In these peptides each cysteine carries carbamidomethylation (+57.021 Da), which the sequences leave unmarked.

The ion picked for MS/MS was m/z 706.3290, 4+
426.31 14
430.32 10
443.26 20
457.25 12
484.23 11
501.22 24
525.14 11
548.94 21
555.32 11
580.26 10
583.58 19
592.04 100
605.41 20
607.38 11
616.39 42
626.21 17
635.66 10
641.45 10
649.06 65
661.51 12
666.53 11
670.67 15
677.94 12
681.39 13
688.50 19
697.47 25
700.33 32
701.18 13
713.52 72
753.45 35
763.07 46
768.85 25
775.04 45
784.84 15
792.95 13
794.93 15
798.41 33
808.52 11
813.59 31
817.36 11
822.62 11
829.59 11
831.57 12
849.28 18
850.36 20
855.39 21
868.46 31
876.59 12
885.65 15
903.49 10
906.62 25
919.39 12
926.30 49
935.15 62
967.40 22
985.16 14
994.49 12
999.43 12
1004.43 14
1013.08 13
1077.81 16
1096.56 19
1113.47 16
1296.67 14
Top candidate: GGEWAPAEGVGDATVESLEVDHPESGAR
Estimated probability: 99%
Mods: none | Elemental formula: C119H180N34O46 | Calculated monoisotopic mass: 2821.2791 Da | Precursor mass error: +2.8 ppm | Explained intensity: 48% | Bonds covered: 17 of 27 | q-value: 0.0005 | Neutral mass: 2821.287 Da
Explained peaks: [(430.32, "b4"), (501.22, "b5"), (548.94, "y10^2+"), (580.26, "b6-18"), (616.39, "y6"), (649.06, "y12^2+"), (713.52, "y13^2+"), (753.45, "y7"), (763.07, "y14^2+"), (775.04, "y23^3+"), (798.41, "b8"), (813.59, "y15^2+"), (849.28, "y16^2+"), (855.39, "b9"), (868.46, "y8"), (906.62, "y17^2+"), (935.15, "y18^2+"), (967.40, "y9"), (1013.08, "y20^2+"), (1077.81, "y21^2+"), (1096.56, "y10"), (1296.67, "y12")]

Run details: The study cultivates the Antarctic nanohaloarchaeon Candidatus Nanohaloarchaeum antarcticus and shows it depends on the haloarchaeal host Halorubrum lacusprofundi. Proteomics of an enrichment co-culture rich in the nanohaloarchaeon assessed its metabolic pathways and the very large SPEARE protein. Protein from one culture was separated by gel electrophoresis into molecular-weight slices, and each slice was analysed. The sample: run type: fraction series; organism: Candidatus Nanohaloarchaeum antarcticus with Halorubrum lacusprofundi (enrichment co-culture); material: cells (whole cell protein extract); extract: SDS-PAGE gel slice, in-gel trypsin digest; fraction: gel slice below 52 kDa. Protease: trypsin. What were the spectra measured on? Orbitrap Fusion Lumos. Fragment tolerance: 0.5 m/z.